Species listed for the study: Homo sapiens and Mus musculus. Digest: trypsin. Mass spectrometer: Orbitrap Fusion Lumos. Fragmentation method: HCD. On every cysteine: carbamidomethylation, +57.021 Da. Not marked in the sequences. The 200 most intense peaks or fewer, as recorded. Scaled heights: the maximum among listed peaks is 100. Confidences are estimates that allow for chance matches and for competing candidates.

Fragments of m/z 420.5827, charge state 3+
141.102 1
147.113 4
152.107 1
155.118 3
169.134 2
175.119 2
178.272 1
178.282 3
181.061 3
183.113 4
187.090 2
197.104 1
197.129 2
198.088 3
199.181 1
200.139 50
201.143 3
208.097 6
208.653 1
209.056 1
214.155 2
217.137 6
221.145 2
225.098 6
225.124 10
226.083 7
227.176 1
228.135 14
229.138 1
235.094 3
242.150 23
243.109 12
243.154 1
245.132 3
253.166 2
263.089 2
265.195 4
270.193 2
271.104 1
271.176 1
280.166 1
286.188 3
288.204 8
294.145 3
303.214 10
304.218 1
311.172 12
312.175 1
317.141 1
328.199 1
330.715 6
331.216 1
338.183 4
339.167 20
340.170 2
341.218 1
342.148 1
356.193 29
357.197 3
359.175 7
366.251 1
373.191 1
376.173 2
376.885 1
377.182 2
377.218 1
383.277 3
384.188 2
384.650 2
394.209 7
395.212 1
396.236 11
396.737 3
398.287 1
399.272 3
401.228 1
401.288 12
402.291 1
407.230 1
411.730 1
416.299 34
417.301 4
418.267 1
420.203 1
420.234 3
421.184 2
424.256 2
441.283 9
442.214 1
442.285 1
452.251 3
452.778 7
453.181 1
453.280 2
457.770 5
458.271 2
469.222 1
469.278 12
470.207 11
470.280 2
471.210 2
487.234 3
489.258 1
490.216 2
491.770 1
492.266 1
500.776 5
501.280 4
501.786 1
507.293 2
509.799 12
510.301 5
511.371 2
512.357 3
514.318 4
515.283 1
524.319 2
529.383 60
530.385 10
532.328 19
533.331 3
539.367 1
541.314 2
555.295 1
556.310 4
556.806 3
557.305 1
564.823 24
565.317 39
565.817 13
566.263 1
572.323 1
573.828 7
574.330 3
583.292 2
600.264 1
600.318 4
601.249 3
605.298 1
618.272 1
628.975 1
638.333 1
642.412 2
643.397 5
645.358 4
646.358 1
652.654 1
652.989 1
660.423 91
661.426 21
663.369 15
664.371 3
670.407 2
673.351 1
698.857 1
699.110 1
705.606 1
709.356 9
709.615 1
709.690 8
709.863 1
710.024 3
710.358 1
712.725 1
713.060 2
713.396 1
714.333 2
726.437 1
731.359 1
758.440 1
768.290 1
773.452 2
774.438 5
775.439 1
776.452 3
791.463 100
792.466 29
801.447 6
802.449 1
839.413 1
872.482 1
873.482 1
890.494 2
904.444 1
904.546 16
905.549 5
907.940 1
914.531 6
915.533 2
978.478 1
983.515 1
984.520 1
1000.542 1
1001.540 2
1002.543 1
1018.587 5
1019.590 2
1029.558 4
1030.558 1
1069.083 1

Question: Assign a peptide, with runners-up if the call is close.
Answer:
#1 LQNIMMLLRK (secure)

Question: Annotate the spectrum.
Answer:
y1 147.113
LL-CO internal 199.181
y3-NH3++ 200.139
y3++ 208.653
a2 214.155
IM-CO internal 217.137
b2-NH3 225.124
LL internal 227.176
NI internal 228.135
NI internal M+1 229.138
MM-CO internal 235.094
b2 242.150
QN internal 243.109
b2 M+1 243.154
IM internal 245.132
MM internal 263.089
y4++ 265.195
LR internal 270.193
y2-NH3 286.188
y2 303.214
y2 M+1 304.218
a3 328.199
y5++ 330.715
y5++ M+1 331.216
b3-H2O 338.183
b3-NH3 339.167
b3-NH3 M+1 340.170
b3 356.193
b3 M+1 357.197
NIM internal 359.175
IMM internal 376.173
LLR internal 383.277
y6++ 396.236
y6++ M+1 396.737
y3-H2O 398.287
y3-NH3 399.272
y3 416.299
y3 M+1 417.301
a4 441.283
a4 M+1 442.285
b4-NH3 452.251
y7++ 452.778
y7++ M+1 453.280
b4 469.278
b4 M+1 470.280
QNIM internal 487.234
IMML internal 489.258
NIMM internal 490.216
y8++ 509.799
y8++ M+1 510.301
y4-H2O 511.371
y4-NH3 512.357
MLLR internal 514.318
y4 529.383
y4 M+1 530.385
y9-NH3++ 565.317
y9-NH3++ M+1 565.817
a5 572.323
y9++ 573.828
y9++ M+1 574.330
b5-NH3 583.292
b5 600.318
y5-NH3 643.397
y5 660.423
y5 M+1 661.426
b6-NH3 714.333
b6 731.359
y6-NH3 774.438
y6-NH3 M+1 775.439
y6 791.463
y6 M+1 792.466
y7 904.546
y7 M+1 905.549
y8 1018.587
y8 M+1 1019.590

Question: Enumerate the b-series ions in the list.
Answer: b2, b3, b4, b5 and b6.